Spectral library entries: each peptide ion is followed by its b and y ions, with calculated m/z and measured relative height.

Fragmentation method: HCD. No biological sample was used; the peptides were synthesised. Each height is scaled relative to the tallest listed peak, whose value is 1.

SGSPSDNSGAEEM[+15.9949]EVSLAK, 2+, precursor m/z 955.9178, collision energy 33
    145.0608 = 0.12 (b2)
    147.1128 = 0.39 (y1)
    218.1499 = 0.63 (y2)
    232.0928 = 0.18 (b3)
    329.1456 = 0.10 (b4)
    331.2340 = 0.09 (y3)
    418.2660 = 1.00 (y4)
    517.3344 = 0.31 (y5)
    646.3770 = 0.14 (y6)
    793.4124 = 0.15 (y7)
    840.3751 = 0.30 (y16^2)
    922.4550 = 0.15 (y8)
    1051.4976 = 0.37 (y9)
    1122.5347 = 0.17 (y10)
    1179.5562 = 0.32 (y11)
    1266.5883 = 0.40 (y12)
    1380.6311 = 0.13 (y13)

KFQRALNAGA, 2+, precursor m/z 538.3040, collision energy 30
    147.0764 = 0.25 (y2)
    218.1135 = 0.15 (y3)
    276.1707 = 0.07 (b2)
    332.1565 = 0.20 (y4)
    372.7294 = 0.05 (b6^2)
    429.7509 = 0.52 (b7^2)
    445.2405 = 0.04 (y5)
    465.2694 = 0.87 (b8^2)
    493.7802 = 0.55 (b9^2)
    560.3303 = 0.07 (b4)
    631.3674 = 0.07 (b5)
    672.3787 = 0.14 (y7)
    800.4373 = 0.57 (y8)
    858.4944 = 0.30 (b7)
    929.5316 = 0.14 (b8)
    947.5057 = 1.00 (y9)

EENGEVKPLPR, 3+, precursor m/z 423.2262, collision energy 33
    175.1190 = 0.09 (y1)
    241.6579 = 0.06 (y4^2)
    259.0925 = 0.01 (b2)
    272.1717 = 0.22 (y2)
    305.7054 = 0.05 (y5^2)
    355.2396 = 0.02 (y6^2)
    385.2558 = 0.06 (y3)
    448.2716 = 0.09 (y8^2)
    482.3085 = 1.00 (y4)
    505.2931 = 0.07 (y9^2)
    559.1995 = 0.01 (b5)
    569.8144 = 0.01 (y10^2)
    610.4035 = 0.15 (y5)
    709.4719 = 0.09 (y6)
    838.5145 = 0.01 (y7)
    895.5359 = 0.01 (y8)

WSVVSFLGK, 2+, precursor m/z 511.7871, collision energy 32
    147.1128 = 0.37 (y1)
    204.1343 = 0.50 (y2)
    274.1186 = 0.34 (b2)
    317.2183 = 0.40 (y3)
    373.1870 = 0.07 (b3)
    464.2867 = 0.26 (y4)
    551.3188 = 0.76 (y5)
    650.3872 = 1.00 (y6)
    749.4556 = 0.84 (y7)
    836.4876 = 0.99 (y8)

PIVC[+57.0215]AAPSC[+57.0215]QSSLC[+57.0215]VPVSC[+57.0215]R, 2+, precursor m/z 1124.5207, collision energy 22
    175.1190 = 0.03 (y1)
    211.1441 = 0.07 (b2)
    310.2125 = 0.11 (b3)
    335.1496 = 0.04 (y2)
    422.1816 = 0.12 (y3)
    470.2432 = 0.09 (b4)
    541.2803 = 0.17 (b5)
    612.3174 = 0.75 (b6)
    618.3028 = 1.00 (y5)
    709.3702 = 0.02 (b7)
    717.3712 = 0.11 (y6)
    796.4022 = 0.03 (b8)
    818.8657 = 0.08 (y14^2)
    854.3842 = 0.04 (y15^2)
    877.4019 = 0.14 (y7)
    956.4329 = 0.02 (b9)
    969.9181 = 0.11 (y17^2)
    990.4860 = 0.06 (y8)
    1019.4523 = 0.14 (y18^2)
    1077.5179 = 0.07 (y9)
    1084.4915 = 0.05 (b10)
    1164.5500 = 0.08 (y10)
    1171.5234 = 0.04 (b11)
    1258.5554 = 0.02 (b12)
    1292.6085 = 0.04 (y11)
    1371.6395 = 0.06 (b13)
    1452.6392 = 0.03 (y12)
    1531.6702 = 0.07 (b14)
    1630.7386 = 0.37 (b15)
    1636.7240 = 0.85 (y14)
    1707.7611 = 0.17 (y15)
    1778.7982 = 0.06 (y16)
    1826.8597 = 0.05 (b17)
    1938.8289 = 0.05 (y17)

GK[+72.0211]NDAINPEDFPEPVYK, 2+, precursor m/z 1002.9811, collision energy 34
    147.1128 = 0.52 (y1)
    258.1448 = 0.86 (b2)
    310.1761 = 0.50 (y2)
    372.1878 = 0.68 (b3)
    487.2147 = 0.13 (b4)
    506.2973 = 0.95 (y4)
    732.3926 = 0.68 (y6)
    879.4611 = 0.48 (y7)
    994.4880 = 0.29 (y8)
    1220.5834 = 1.00 (y10)
    1334.6263 = 0.48 (y11)
    1447.7103 = 0.16 (y12)

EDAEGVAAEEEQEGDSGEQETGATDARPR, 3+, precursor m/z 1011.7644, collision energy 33
    175.1190 = 0.08 (y1)
    245.0768 = 0.13 (b2)
    272.1717 = 0.15 (y2)
    316.1139 = 0.11 (b3)
    499.3099 = 0.46 (y4)
    737.8477 = 0.37 (y14^2)
    823.8719 = 0.08 (y16^2)
    888.3932 = 0.08 (y17^2)
    952.4225 = 0.09 (y18^2)
    1081.4651 = 0.13 (y20^2)
    1145.9863 = 0.19 (y21^2)
    1181.5049 = 0.49 (y22^2)
    1217.0234 = 1.00 (y23^2)
    1266.5576 = 0.11 (y24^2)
    1295.0684 = 0.35 (y25^2)

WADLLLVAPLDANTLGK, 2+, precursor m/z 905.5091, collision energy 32
    147.1128 = 0.18 (y1)
    204.1343 = 0.07 (y2)
    258.1237 = 0.09 (b2)
    317.2183 = 0.05 (y3)
    373.1506 = 0.66 (b3)
    418.2660 = 0.09 (y4)
    486.2347 = 0.27 (b4)
    532.3090 = 0.13 (y5)
    599.3188 = 0.29 (b5)
    712.4028 = 0.14 (b6)
    718.3730 = 0.12 (y7)
    811.4713 = 0.08 (b7)
    812.4694 = 0.04 (y16^2)
    831.4570 = 0.06 (y8)
    928.5098 = 1.00 (y9)
    999.5469 = 0.91 (y10)
    1098.6154 = 0.54 (y11)
    1211.6995 = 0.41 (y12)
    1324.7834 = 0.15 (y13)
    1552.8945 = 0.07 (y15)

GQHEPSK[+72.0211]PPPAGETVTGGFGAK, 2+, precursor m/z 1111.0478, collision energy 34
    147.1128 = 0.04 (y1)
    275.1714 = 0.09 (y3)
    323.1462 = 0.54 (b3)
    452.1888 = 0.69 (b4)
    536.2827 = 0.13 (y6)
    637.3304 = 0.15 (y7)
    693.3566 = 0.09 (y15^2)
    836.3897 = 0.32 (b7)
    837.4465 = 0.08 (y9)
    1023.5106 = 0.16 (y11)
    1094.5476 = 0.17 (y12)
    1191.6005 = 0.25 (y13)
    1288.6532 = 0.42 (y14)
    1385.7059 = 1.00 (y15)
    1769.9069 = 0.17 (y18)

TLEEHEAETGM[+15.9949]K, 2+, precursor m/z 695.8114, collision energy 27
    147.1128 = 0.17 (y1)
    215.1390 = 0.52 (b2)
    294.1482 = 0.08 (y2)
    344.1816 = 0.27 (b3)
    351.1697 = 0.16 (y3)
    452.2173 = 0.33 (y4)
    459.7029 = 0.25 (y8^2)
    473.2242 = 0.13 (b4)
    524.2242 = 0.31 (y9^2)
    549.2409 = 0.06 (b10^2)
    581.2599 = 0.11 (y5)
    588.7455 = 1.00 (y10^2)
    610.2831 = 0.30 (b5)
    645.2875 = 0.27 (y11^2)
    652.2971 = 0.32 (y6)
    739.3257 = 0.30 (b6)
    781.3397 = 0.43 (y7)
    810.3629 = 0.15 (b7)
    918.3986 = 0.57 (y8)
    939.4054 = 0.37 (b8)
    1040.4531 = 0.09 (b9)
    1047.4412 = 0.37 (y9)
    1097.4746 = 0.13 (b10)
    1176.4838 = 0.57 (y10)
    1244.5100 = 0.16 (b11)

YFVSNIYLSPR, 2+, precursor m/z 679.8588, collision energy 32
    175.1190 = 0.04 (y1)
    272.1717 = 0.14 (y2)
    311.1390 = 0.73 (b2)
    359.2037 = 0.24 (y3)
    410.2074 = 0.06 (b3)
    472.2878 = 0.19 (y4)
    497.2395 = 0.02 (b4)
    635.3511 = 0.67 (y5)
    724.3665 = 0.02 (b6)
    748.4352 = 0.22 (y6)
    862.4781 = 0.28 (y7)
    949.5101 = 1.00 (y8)
    1048.5786 = 0.78 (y9)
    1195.6470 = 0.08 (y10)

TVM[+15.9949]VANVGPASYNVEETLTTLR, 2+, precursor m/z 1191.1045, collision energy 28
    175.1190 = 0.08 (y1)
    201.1234 = 0.02 (b2)
    348.1588 = 0.24 (b3)
    389.2507 = 0.07 (y3)
    447.2272 = 0.16 (b4)
    490.2984 = 0.11 (y4)
    518.2643 = 0.09 (b5)
    603.3824 = 0.02 (y5)
    632.3073 = 0.13 (b6)
    704.4301 = 0.08 (y6)
    713.3646 = 0.11 (y12^2)
    731.3756 = 0.27 (b7)
    788.3971 = 0.04 (b8)
    797.4096 = 0.03 (y14^2)
    962.5153 = 0.13 (y8)
    1175.6266 = 0.12 (y10)
    1338.6899 = 0.10 (y11)
    1425.7220 = 0.15 (y12)
    1593.8119 = 0.42 (y14)
    1650.8334 = 1.00 (y15)
    1749.9017 = 0.14 (y16)
    1863.9447 = 0.12 (y17)

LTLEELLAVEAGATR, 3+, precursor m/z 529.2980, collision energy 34
    175.1190 = 1.00 (y1)
    215.1390 = 0.30 (b2)
    347.2037 = 0.16 (y3)
    404.2252 = 0.85 (y4)
    475.2623 = 0.98 (y5)
    586.3083 = 0.25 (b5)
    604.3049 = 0.99 (y6)
    699.3923 = 0.20 (b6)
    703.3734 = 0.34 (y7)
    774.4105 = 0.29 (y8)
    812.4764 = 0.15 (b7)